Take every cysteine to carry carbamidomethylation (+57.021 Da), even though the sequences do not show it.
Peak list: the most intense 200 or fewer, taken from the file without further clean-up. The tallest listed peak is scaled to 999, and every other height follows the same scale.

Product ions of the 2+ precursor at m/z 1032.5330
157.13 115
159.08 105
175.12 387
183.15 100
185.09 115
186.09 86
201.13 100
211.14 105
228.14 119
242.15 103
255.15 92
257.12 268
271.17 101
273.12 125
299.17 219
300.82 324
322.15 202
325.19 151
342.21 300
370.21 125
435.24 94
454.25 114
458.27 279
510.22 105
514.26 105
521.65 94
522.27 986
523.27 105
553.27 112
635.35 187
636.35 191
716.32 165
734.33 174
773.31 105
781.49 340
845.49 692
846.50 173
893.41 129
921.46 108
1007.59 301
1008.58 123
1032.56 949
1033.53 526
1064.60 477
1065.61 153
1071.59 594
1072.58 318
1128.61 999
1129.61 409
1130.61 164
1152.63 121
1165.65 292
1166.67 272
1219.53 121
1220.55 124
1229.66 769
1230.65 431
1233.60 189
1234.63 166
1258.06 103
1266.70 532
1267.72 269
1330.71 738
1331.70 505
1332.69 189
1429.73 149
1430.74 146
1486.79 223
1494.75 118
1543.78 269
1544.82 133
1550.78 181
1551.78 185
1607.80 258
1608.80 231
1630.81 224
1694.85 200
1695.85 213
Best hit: ALGGASGGYTTGPEPLISLM(+15.99)R - 90%
Mods: oxidation on M20
Precursor error: +7.6 ppm
Bonds covered: 15 of 20
Source protein: Glycine C-acetyltransferase (Gcat, A0A0G2K2Q2)
Species: Rattus norvegicus
Neutral mass: 2063.051 Da
Residues the ladder does not order: A1-G3, G8-Y9, P13-E14, P15-L16
Peak labels: 157.13 -> a2, 159.08 -> int(AS), 175.12 -> y1, 183.15 -> int(PL-CO), 186.09 -> int(GGA), 201.13 -> int(IS), 211.14 -> int(PL), 228.14 -> int(LGG), 242.15 -> b3, 271.17 -> a4, 273.12 -> int(GGAS), 299.17 -> b4, 322.15 -> y2, 342.21 -> a5, 370.21 -> b5, 435.24 -> y3, 458.27 -> y4-CH4SO, 514.26 -> b7, 522.27 -> y4, 523.27 -> y4 iso1, 553.27 -> b8-H2O, 635.35 -> y5, 781.49 -> y7-CH4SO, 845.49 -> y7, 846.50 -> y7 iso1, 1007.59 -> y9-CH4SO, 1008.58 -> y9-CH4SO iso1, 1071.59 -> y9, 1128.61 -> y10, 1129.61 -> y10 iso1, 1130.61 -> y10 iso2, 1165.65 -> y11-CH4SO, 1166.67 -> y11-CH4SO iso1, 1229.66 -> y11, 1230.65 -> y11 iso1, 1266.70 -> y12-CH4SO, 1330.71 -> y12, 1331.70 -> y12 iso1, 1486.79 -> y14-CH4SO, 1550.78 -> y14, 1551.78 -> y14 iso1, 1607.80 -> y15, 1608.80 -> y15 iso1, 1694.85 -> y16, 1695.85 -> y16 iso1

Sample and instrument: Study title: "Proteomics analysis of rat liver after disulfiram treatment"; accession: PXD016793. The sample originates from Rattus norvegicus. Conditions of this sample: strain: Sprague-Dawley; material: liver; treatment: disulfiram; dose: 100 mg/kg body weight; medium: standard diet; time: 12 weeks. Proteolysis: trypsin. These are HCD spectra acquired on Q Exactive.